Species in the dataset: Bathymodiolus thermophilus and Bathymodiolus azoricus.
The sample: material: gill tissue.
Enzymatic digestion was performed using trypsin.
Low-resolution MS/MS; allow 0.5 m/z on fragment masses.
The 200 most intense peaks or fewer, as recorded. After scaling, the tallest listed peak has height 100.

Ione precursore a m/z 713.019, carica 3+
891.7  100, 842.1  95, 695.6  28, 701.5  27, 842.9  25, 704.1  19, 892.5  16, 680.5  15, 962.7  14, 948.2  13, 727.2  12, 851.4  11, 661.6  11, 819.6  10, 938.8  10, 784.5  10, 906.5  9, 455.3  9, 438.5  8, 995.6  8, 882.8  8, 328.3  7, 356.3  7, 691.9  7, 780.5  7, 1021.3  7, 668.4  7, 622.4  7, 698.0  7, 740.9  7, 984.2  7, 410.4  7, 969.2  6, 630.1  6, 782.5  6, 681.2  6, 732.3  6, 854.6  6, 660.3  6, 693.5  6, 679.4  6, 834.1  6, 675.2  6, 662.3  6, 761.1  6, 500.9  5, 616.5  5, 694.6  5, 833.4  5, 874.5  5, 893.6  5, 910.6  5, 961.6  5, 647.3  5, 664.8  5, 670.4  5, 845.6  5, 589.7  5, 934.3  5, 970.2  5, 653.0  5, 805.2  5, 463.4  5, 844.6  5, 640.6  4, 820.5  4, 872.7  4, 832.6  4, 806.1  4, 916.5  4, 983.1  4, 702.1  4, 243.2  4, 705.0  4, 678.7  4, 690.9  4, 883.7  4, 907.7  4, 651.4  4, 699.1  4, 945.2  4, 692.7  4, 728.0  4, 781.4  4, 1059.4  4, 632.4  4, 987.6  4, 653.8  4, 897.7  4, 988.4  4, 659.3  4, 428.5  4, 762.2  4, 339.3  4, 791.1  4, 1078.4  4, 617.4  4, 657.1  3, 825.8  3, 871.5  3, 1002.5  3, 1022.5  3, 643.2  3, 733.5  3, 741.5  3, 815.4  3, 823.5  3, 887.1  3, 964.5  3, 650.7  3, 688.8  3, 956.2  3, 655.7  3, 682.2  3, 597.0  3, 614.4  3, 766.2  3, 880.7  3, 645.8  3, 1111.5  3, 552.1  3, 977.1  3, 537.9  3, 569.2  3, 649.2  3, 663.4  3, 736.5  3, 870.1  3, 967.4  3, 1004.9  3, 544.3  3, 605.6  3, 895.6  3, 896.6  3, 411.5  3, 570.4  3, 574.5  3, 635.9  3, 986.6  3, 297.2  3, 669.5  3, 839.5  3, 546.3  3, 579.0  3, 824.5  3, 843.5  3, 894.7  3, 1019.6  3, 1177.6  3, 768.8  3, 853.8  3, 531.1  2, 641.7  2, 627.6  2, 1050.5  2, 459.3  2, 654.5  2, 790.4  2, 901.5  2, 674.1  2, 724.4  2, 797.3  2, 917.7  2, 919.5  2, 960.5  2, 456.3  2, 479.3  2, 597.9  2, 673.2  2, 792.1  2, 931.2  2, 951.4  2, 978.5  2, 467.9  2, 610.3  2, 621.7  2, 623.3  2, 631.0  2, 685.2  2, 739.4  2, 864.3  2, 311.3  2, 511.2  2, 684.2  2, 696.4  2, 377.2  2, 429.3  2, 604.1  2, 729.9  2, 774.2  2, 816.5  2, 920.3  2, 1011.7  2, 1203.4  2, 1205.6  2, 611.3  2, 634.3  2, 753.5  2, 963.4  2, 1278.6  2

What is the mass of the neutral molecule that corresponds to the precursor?
2136.035 Da, from (m/z − 1.00728) × 3.

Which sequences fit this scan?
AGNLVDDFKVGDSSADNLTAK
Certainty: 99%
Other possibilities: none found

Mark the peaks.
  243.2 b3
  356.3 b4
  455.3 b5
  456.3 b5 M+1
  661.6 y6
  727.2 y14++
  784.5 y15++
  819.6 y8
  820.5 y8 M+1
  842.1 y16++
  891.7 y17++
  906.5 y9
  907.7 y9 M+1
  948.2 y18++
  1177.6 y12